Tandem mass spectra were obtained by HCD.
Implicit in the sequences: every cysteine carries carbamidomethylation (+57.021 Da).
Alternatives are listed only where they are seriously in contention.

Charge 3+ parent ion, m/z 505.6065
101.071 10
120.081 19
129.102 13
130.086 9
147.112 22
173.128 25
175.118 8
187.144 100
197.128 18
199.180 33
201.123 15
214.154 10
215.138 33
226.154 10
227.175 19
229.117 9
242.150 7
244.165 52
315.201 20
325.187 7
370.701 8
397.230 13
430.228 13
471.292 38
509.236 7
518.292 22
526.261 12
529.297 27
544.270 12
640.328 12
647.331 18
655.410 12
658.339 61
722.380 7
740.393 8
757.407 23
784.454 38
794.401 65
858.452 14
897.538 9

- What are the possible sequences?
  QIASSGLTVEVDAPK
Assignment confidence: 99%

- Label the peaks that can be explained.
  101.071 -> a1, 129.102 -> y1-H2O, 130.086 -> y1-NH3, 147.112 -> y1, 214.154 -> a2, 226.154 -> y2-H2O, 242.150 -> b2, 244.165 -> y2, 315.201 -> y3, 430.228 -> y4, 526.261 -> b6-H2O, 529.297 -> y5, 544.270 -> b6, 640.328 -> b7-NH3, 658.339 -> y6, 740.393 -> b8-H2O, 757.407 -> y7, 858.452 -> y8

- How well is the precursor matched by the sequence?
  Since the calculated m/z is 505.6069, the error works out to -0.7 ppm.